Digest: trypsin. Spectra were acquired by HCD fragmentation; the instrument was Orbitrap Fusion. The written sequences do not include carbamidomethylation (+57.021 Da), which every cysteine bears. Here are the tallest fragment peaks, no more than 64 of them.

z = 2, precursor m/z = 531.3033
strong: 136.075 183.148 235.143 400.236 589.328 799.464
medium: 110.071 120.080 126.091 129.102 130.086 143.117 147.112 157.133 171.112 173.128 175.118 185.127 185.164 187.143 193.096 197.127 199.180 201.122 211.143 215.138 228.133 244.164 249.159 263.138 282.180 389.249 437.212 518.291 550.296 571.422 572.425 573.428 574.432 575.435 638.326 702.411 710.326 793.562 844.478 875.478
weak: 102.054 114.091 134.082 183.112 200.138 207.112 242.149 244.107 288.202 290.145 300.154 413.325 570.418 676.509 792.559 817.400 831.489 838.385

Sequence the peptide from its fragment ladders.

The neutral mass of the precursor (m/z 531.3033, 2+) is 1060.592 Da.

The y-ion series, read from the C-terminus, with a start of 19.018 (water plus a proton):
y1 175.118: +156.100 = R
y2 288.202: +113.084 = L/I
y3 389.249: +101.047 = T
y4 518.291: +129.042 = E
y5 589.328: +71.037 = A
y6 702.411: +113.083 = L/I
y7 799.464: +97.053 = P
Step from the last y ion to MH+: 262.14 = perhaps V + Y (order unknown)

Reading, N- to C-terminus: {262.14}PLAETLR (unresolved stretches are given as masses). Each L may be isoleucine.

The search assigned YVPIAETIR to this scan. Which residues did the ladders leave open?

262.14: YV, 262.132 by calculation
Calculated mass 1060.592 Da; observed 1060.592 Da.

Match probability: 0.99
Identified fragments:
| m/z | ion |
|---|---|
| 102.054 | imm(E) |
| 136.075 | imm(Y) |
| 157.133 | IA-CO internal |
| 175.118 | y1+ |
| 183.148 | PI-CO internal |
| 185.127 | IA internal |
| 187.143 | TI-CO internal |
| 197.127 | VP internal |
| 211.143 | PI internal |
| 215.138 | TI internal |
| 235.143 | a2+ |
| 263.138 | b2+ |
| 282.180 | PIA internal |
| 288.202 | y2+ |
| 389.249 | y3+ |
| 400.236 | y7++ |
| 518.291 | y4+ |
| 589.328 | y5+ |
| 702.411 | y6+ |
| 799.464 | y7+ |